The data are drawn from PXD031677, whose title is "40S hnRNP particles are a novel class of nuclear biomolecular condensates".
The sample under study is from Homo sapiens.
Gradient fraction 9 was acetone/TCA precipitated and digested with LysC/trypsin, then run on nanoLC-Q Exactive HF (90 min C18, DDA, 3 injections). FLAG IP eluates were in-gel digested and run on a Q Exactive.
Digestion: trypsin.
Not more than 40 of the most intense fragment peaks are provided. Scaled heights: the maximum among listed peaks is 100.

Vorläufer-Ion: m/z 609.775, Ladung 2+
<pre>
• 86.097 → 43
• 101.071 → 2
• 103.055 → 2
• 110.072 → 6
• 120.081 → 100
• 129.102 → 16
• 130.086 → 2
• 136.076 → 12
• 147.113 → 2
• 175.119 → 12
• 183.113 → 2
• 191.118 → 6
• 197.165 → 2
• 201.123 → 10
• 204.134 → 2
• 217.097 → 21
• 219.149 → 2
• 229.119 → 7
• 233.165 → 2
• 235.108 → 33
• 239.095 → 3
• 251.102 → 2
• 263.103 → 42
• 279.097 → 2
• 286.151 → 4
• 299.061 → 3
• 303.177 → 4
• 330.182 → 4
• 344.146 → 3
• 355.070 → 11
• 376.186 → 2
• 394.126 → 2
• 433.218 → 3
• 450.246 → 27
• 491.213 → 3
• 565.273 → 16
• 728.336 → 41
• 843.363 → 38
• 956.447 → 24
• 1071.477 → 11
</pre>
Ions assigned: 175.119 [y1]; 303.177 [y2]; 450.246 [y3]; 565.273 [y4]; 728.336 [y5]; 843.363 [y6]; 956.447 [y7]; 1071.477 [y8]; 263.103 [b2]; 376.186 [b3]; 491.213 [b4]; 286.151 [y2-NH3]; 433.218 [y3-NH3]; 235.108 [a2]; 201.123 [DL-CO internal]; 229.119 [DL internal]; 251.102 [DY-CO internal]; 279.097 [DY internal]; 344.146 [DLD internal]; 394.126 [DYD internal]; 86.097 [L/I immonium]; 101.071 [Q immonium]; 120.081 [F immonium]; 136.076 [Y immonium]
Best hit: FDLDYDFQR
Estimated confidence: secure, 99%
Close rivals: none
PTMs: none | Chemical formula: C56H75N13O18 | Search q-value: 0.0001 | Protein match: Heterogeneous nuclear ribonucleoproteins C1/C2 (HNRNPC, P07910) | Residues: 122-130 | Peptide ends: one end was not made by the enzyme | Order taken from the database: none